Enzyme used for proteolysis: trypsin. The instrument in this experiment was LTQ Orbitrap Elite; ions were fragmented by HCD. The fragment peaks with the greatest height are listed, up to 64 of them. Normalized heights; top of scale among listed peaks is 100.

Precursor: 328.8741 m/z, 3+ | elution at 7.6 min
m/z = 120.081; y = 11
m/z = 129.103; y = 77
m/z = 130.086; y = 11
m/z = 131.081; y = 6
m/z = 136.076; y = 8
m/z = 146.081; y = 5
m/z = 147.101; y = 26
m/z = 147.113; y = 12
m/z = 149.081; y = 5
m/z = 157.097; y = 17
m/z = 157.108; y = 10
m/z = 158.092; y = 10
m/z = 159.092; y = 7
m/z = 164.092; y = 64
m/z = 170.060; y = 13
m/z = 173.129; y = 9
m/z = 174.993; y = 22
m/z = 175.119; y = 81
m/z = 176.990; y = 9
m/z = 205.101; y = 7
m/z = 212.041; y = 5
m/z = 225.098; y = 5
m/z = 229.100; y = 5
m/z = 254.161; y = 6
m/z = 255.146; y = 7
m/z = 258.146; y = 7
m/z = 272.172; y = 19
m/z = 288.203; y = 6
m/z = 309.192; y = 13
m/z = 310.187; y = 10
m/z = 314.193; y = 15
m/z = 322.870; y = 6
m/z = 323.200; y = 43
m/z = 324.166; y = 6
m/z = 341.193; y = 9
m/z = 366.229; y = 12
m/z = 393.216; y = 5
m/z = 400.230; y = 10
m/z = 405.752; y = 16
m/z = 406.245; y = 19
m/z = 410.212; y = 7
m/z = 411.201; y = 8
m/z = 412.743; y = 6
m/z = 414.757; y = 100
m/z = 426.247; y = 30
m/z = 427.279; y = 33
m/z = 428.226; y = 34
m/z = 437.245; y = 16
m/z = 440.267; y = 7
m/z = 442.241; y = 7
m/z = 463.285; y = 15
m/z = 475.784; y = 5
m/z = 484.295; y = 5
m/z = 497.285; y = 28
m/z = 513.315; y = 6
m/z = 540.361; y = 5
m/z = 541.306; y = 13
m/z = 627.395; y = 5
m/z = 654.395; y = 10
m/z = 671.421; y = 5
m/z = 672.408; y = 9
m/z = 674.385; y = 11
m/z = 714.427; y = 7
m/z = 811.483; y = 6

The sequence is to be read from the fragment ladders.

The precursor ion at m/z 328.8741 carries charge 3+, so its neutral mass is 983.600 Da.

b series | from N-terminus | start H+ (1.007):
b2 254.161: +253.154 = perhaps P + R (order unknown)
b3 341.193: +87.032 = S
b4 428.226: +87.033 = S
b5 541.306: +113.080 = L/I
b6 654.395: +113.089 = L/I
Mass difference, last b ion to MH+ minus H2O: 312.20 = maybe R + R

Together the steps give <253.154>SSLL<312.20>, with each open stretch written as its mass. Mass does not tell L from I, so L stands for either.

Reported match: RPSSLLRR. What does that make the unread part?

RP accounts for the 253.154 gap (calc. 253.154).
RR accounts for the 312.20 gap (calc. 312.202).
Peptide mass: 983.599 Da (calculated).

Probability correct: 0.99
Annotation:
m/z 175.119: y1
m/z 366.229: y6(2+)
m/z 414.757: y7(2+)
m/z 254.161: b2
m/z 341.193: b3
m/z 428.226: b4
m/z 541.306: b5
m/z 654.395: b6
m/z 405.752: b7(2+)
m/z 157.108: y1-18
m/z 158.092: y1-17
m/z 314.193: y2-17
m/z 427.279: y3-17
m/z 540.361: y4-17
m/z 627.395: y5-17
m/z 714.427: y6-17
m/z 811.483: y7-17
m/z 406.245: y7-17(2+)
m/z 324.166: b3-17
m/z 410.212: b4-18
m/z 411.201: b4-17
m/z 400.230: a4
m/z 513.315: a5
m/z 322.870: prec-18(3+)
m/z 323.200: prec-17(3+)